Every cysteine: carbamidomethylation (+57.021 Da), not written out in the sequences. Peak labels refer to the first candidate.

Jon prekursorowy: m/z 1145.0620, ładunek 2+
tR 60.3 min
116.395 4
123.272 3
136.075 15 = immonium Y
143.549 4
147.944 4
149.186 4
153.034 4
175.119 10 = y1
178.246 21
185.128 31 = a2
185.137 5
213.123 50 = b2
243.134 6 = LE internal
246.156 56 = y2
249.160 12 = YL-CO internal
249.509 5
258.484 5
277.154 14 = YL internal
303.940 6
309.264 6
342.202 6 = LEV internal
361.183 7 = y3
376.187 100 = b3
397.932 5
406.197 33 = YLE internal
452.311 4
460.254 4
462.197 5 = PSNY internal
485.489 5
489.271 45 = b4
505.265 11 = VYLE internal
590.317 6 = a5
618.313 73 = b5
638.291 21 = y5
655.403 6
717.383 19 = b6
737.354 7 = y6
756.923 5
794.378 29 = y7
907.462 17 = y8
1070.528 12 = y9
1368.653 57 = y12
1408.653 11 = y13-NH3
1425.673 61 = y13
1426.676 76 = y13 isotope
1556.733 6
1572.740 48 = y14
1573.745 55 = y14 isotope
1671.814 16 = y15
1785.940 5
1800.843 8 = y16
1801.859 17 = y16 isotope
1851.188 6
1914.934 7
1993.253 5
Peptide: [+26.0157]-SVYLEVFGPSNYIGVNYDAR, probability 0.90
PTMs: an acetaldehyde adduct on the N-terminus | Calculated monoisotopic mass: 2288.1113 Da | Intensity explained: 88%

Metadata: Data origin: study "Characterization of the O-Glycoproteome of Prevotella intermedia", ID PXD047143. Species: Prevotella intermedia ATCC 25611 = DSM 20706. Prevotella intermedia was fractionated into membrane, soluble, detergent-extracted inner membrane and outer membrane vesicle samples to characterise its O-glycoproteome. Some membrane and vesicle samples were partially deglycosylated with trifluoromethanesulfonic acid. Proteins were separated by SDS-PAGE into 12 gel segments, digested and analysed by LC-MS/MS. Experimental condition: strain: ATCC 25611. The enzyme used for digestion was trypsin. The spectra were recorded on Orbitrap Fusion Lumos.